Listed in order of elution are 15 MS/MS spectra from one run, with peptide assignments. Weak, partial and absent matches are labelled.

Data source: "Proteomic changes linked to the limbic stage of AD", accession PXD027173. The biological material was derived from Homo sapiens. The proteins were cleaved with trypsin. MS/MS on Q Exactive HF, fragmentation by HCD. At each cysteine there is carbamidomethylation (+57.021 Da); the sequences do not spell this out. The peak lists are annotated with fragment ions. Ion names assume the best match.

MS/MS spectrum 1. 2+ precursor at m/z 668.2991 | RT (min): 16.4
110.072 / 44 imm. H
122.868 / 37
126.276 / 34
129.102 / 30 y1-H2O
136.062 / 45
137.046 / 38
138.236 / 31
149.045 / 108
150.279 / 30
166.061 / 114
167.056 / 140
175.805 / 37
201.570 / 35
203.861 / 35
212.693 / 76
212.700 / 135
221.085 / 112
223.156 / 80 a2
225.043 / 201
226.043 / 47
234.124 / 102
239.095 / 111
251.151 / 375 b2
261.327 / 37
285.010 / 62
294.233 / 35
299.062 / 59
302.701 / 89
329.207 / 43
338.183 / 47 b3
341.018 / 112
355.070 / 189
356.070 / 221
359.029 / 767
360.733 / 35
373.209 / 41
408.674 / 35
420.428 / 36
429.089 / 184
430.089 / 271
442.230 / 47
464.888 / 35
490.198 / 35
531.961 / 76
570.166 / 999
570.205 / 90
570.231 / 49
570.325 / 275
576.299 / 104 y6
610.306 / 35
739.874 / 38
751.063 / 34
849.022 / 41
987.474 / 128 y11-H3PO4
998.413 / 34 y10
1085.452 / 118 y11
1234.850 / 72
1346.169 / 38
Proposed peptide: LHSS(ph)PASPSSASK (confidence 0.50); or LHSSPAS(ph)PSSASK (confidence 0.35)
Organism: Homo sapiens

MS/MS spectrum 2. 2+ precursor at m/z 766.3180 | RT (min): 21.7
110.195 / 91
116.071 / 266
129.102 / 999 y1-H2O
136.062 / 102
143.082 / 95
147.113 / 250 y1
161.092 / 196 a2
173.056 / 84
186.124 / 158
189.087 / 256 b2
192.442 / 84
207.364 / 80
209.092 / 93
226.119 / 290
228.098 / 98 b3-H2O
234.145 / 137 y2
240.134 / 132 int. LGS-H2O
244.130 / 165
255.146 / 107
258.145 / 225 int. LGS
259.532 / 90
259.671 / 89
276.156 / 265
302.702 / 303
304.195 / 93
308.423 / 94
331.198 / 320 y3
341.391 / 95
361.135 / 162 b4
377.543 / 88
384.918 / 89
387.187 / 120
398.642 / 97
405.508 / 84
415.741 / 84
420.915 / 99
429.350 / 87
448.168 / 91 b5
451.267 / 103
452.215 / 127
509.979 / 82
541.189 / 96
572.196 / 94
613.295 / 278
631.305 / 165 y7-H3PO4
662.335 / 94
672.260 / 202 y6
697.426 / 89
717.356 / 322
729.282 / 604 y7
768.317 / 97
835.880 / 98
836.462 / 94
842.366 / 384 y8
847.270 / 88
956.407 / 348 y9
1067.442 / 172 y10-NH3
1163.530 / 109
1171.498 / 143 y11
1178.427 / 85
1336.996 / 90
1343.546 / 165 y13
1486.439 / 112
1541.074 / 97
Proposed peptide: STGDSQNLGSSS(ph)PSK (confidence 0.80); or STGDSQNLGSS(ph)SPSK (confidence 0.15); or STGDSQNLGS(ph)SSPSK (confidence 0.05)
Organism: Homo sapiens

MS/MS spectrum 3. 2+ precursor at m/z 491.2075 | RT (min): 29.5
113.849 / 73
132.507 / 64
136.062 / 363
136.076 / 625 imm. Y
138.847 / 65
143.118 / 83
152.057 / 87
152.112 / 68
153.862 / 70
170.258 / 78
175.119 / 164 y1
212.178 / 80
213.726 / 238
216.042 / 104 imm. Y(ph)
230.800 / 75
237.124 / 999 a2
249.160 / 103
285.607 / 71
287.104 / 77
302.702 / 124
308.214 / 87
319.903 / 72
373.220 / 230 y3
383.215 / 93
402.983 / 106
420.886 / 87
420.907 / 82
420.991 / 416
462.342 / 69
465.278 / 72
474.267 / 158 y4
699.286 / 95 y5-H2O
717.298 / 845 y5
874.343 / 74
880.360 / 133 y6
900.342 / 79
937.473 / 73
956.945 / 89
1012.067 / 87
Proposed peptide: TYY(ph)TPTR (confidence 0.99)
Mods: phosphorylation on Y3; Organism: Homo sapiens

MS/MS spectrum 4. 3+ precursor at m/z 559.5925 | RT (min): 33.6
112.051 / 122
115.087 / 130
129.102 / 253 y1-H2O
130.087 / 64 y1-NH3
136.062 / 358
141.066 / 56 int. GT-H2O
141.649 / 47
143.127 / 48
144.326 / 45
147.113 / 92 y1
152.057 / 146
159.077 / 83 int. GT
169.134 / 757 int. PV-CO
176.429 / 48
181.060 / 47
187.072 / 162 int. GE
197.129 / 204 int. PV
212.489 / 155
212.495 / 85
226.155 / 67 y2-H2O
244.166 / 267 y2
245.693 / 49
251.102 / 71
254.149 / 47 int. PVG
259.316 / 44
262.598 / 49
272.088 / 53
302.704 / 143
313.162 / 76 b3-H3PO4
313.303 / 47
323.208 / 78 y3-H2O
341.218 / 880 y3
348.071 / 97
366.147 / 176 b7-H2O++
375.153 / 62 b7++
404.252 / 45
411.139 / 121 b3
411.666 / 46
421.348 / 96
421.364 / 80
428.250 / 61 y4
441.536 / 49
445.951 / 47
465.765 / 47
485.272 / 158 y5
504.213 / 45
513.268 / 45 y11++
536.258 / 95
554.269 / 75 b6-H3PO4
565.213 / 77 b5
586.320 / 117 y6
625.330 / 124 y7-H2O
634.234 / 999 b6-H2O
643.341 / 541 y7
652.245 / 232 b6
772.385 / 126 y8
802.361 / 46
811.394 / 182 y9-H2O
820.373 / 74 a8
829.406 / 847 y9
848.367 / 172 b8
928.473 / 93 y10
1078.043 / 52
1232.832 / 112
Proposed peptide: SRS(ph)PGSPVGEGTGSPPK (confidence 0.85); or S(ph)RSPGSPVGEGTGSPPK (confidence 0.15)
Mods: phosphorylation on S3; Organism: Homo sapiens

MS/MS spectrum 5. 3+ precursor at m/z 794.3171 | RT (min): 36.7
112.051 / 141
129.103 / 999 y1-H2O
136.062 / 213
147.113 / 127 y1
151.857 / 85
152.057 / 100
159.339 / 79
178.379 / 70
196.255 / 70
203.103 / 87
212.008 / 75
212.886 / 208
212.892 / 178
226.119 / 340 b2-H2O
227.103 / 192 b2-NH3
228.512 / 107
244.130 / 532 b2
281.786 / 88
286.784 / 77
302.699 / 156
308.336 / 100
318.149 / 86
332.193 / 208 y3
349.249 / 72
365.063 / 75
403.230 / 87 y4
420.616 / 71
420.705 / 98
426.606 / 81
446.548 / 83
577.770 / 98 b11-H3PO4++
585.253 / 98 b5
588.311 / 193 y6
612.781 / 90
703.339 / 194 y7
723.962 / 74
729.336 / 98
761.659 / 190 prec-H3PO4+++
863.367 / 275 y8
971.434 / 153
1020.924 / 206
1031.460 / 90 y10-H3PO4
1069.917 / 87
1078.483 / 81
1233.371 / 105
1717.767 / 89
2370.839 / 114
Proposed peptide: KDPEDTAS(ph)KAES(ph)VCDGQAGQK (confidence 0.55); or KDPEDT(ph)ASKAES(ph)VCDGQAGQK (confidence 0.35)
Organism: Homo sapiens

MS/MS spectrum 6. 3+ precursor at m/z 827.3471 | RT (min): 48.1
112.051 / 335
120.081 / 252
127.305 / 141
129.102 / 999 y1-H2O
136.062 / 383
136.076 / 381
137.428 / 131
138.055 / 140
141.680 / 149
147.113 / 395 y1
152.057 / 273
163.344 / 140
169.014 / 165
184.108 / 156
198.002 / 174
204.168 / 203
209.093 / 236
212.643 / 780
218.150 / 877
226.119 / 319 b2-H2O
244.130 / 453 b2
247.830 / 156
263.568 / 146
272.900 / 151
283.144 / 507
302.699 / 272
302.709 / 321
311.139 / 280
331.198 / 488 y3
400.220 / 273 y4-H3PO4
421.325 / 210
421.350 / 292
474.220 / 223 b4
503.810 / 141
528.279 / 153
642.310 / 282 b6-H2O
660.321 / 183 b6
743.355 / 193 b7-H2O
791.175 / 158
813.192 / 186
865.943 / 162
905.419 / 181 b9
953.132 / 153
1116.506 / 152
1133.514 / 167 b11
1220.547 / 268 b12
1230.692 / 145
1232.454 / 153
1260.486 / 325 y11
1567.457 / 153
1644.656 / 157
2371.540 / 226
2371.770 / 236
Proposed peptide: DKTESVTSGPMSPEGS(ph)PSKS(ph)PSK (confidence 0.60); or DKTESVTSGPMSPEGSPS(ph)KS(ph)PSK (confidence 0.25); or something else (confidence 0.15)
Organism: Homo sapiens

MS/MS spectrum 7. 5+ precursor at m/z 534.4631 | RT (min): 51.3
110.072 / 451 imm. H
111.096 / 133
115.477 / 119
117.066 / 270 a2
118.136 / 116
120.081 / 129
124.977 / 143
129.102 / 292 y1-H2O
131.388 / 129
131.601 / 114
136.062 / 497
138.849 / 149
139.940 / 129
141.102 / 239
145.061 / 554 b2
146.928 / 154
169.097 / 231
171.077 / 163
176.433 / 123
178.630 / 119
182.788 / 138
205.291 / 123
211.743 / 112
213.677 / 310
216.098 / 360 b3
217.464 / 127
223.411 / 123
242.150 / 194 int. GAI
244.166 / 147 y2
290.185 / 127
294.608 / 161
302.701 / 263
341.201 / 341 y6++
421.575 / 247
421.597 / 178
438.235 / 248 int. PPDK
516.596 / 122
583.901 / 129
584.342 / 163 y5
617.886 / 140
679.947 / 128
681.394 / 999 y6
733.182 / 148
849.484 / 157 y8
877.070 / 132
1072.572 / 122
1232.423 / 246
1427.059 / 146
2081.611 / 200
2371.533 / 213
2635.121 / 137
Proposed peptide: SGAILHSS(ph)PESASHQLHPAPPDKPK (confidence 0.55); or SGAILHSSPES(ph)ASHQLHPAPPDKPK (confidence 0.15); or SGAILHSSPESAS(ph)HQLHPAPPDKPK (confidence 0.10); or SGAILHS(ph)SPESASHQLHPAPPDKPK (confidence 0.10)
Organism: Homo sapiens

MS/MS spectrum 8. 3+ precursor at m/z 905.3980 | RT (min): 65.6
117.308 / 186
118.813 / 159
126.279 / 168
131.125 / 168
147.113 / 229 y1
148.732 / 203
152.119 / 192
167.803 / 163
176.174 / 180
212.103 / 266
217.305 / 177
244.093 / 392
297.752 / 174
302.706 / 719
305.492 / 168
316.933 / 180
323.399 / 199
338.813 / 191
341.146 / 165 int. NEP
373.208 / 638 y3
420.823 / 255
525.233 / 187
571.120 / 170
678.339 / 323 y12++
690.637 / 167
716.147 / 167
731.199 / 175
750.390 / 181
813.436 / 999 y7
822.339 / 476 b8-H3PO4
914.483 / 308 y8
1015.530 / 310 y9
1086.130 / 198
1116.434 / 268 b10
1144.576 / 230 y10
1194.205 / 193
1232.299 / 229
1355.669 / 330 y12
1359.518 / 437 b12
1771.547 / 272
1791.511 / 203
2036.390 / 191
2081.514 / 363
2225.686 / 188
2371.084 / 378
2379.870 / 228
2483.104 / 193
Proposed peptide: VTNHEDGS(ph)PVNEPNETTPLTEPEK (confidence 0.80); or VT(ph)NHEDGSPVNEPNETTPLTEPEK (confidence 0.10)
Organism: Homo sapiens

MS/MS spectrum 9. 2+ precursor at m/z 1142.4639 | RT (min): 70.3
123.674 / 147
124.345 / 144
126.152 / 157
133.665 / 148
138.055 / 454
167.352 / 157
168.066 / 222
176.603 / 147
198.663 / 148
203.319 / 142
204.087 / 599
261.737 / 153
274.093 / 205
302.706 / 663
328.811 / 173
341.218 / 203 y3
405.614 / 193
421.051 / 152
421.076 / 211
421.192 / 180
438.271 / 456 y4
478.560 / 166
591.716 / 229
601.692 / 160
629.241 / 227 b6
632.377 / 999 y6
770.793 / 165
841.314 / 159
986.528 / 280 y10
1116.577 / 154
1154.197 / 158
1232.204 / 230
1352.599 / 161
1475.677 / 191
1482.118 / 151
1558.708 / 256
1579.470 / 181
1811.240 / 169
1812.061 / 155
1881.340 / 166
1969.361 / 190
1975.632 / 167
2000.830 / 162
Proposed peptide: DDPSDVT(ph)DEDEGPAEPPPPPK (confidence 0.85); or something else (confidence 0.15)
Mods: phosphorylation on T7; Organism: Homo sapiens

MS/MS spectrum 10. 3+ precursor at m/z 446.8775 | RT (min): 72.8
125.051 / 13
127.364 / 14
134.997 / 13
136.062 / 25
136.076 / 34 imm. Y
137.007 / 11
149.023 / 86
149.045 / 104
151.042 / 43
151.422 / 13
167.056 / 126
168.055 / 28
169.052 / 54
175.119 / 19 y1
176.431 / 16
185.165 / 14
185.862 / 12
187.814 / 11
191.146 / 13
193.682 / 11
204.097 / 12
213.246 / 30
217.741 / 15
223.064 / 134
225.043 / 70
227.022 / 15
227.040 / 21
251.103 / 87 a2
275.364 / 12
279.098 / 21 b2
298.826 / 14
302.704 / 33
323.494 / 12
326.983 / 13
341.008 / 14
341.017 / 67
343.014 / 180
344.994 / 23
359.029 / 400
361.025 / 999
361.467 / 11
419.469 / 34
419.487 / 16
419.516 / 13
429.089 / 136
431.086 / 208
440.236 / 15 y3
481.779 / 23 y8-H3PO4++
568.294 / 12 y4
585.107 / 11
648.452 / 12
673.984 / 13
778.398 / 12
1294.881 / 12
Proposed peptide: DYLVS(ph)LQHQR (confidence 0.90)
Mods: phosphorylation on S5; Organism: Homo sapiens

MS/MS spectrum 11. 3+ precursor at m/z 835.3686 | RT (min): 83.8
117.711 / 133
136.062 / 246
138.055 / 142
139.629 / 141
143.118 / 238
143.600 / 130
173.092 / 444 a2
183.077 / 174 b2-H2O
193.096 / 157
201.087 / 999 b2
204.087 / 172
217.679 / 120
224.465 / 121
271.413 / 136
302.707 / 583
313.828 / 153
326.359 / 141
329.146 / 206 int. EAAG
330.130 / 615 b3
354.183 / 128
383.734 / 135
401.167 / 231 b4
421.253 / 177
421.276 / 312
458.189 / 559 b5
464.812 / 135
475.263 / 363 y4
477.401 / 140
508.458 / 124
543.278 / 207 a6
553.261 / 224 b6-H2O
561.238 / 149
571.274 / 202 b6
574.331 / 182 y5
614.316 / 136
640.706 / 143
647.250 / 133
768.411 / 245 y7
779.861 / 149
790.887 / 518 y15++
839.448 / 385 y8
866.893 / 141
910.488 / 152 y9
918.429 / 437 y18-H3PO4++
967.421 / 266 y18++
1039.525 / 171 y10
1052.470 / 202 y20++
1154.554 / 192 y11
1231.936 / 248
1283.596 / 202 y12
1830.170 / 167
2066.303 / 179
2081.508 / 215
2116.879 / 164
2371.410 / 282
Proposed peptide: AEEAGIGDT(ph)PSLEDEAAGHVTQAR (confidence 0.98)
Mods: phosphorylation on T9

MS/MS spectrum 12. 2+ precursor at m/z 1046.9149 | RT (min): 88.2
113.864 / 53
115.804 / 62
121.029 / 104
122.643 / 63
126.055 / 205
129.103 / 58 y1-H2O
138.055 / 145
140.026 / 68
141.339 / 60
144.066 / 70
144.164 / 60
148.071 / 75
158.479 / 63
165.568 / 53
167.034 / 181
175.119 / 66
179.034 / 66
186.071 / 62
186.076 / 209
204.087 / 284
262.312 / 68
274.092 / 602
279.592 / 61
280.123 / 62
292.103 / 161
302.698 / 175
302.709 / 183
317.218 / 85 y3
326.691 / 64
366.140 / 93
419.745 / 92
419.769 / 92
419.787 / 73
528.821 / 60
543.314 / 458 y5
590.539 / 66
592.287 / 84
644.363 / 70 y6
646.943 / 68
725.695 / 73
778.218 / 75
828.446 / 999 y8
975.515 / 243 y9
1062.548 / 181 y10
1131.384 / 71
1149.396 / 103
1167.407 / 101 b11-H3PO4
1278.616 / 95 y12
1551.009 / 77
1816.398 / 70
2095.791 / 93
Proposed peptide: DSES(ph)SNDDTSFPSTPEGIK (confidence 0.40); or DSESS(ph)NDDTSFPSTPEGIK (confidence 0.30); or DS(ph)ESSNDDTSFPSTPEGIK (confidence 0.20)
Organism: Homo sapiens

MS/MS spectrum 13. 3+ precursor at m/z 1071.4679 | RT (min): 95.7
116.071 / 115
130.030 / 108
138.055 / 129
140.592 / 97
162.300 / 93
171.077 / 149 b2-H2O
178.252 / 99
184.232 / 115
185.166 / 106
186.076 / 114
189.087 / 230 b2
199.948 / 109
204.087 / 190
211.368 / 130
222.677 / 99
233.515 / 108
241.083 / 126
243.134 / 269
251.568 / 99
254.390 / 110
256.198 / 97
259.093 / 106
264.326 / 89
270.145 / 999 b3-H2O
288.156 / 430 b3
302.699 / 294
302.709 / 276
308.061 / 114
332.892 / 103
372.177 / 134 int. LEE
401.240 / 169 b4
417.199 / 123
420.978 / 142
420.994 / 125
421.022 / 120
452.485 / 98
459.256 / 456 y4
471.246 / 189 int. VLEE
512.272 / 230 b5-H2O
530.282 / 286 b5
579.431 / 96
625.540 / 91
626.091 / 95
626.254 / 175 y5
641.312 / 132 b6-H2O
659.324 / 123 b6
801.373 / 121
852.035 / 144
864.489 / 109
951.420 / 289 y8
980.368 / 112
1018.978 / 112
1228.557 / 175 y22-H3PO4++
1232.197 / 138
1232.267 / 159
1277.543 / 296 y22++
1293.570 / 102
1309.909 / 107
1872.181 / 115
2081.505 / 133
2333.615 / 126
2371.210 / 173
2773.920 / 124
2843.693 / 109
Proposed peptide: STVLEEPVQEDATQETHISS(ph)PVES(ph)PSQK (confidence 0.60); or STVLEEPVQEDATQETHIS(ph)SPVES(ph)PSQK (confidence 0.25); or something else (confidence 0.15)
Organism: Homo sapiens

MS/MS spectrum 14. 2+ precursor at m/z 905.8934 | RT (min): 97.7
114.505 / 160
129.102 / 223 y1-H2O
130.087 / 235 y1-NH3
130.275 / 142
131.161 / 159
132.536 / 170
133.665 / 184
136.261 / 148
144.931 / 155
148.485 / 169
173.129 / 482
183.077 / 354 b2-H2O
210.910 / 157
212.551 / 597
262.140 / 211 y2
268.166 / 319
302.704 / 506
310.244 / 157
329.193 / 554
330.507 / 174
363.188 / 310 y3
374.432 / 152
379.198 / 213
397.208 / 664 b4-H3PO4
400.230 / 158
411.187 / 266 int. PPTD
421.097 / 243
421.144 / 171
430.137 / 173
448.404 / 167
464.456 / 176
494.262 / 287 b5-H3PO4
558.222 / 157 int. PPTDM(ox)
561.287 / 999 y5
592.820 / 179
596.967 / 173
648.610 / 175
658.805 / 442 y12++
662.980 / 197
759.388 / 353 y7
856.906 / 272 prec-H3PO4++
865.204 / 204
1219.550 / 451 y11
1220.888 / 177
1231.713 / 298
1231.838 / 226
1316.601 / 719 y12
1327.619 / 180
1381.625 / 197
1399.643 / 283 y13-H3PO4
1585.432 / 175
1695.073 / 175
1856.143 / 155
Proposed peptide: (ac)-SALT(ph)PPTDM(ox)PTPTTDK (confidence 0.85); or (ac)-S(ph)ALTPPTDM(ox)PTPTTDK (confidence 0.05)
Mods: acetylation on the N-terminus, phosphorylation on T4 and oxidation on M9; Organism: Homo sapiens

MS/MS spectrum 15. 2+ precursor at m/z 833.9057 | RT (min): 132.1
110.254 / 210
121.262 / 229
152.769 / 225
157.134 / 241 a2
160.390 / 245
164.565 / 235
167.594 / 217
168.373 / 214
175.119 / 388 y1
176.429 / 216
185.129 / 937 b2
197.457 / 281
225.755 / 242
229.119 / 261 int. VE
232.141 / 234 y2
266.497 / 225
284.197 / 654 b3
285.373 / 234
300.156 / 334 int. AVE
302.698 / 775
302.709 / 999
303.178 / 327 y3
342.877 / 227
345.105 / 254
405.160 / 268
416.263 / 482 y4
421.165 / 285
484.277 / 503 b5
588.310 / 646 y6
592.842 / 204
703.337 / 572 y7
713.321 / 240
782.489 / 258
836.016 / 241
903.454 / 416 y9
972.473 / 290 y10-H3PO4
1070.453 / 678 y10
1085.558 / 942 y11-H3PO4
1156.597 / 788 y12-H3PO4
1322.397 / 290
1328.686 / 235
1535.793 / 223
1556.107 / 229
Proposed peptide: LAVEALS(ph)SLDGDLAGR (confidence 0.98)
Mods: phosphorylation on S7; Organism: Homo sapiens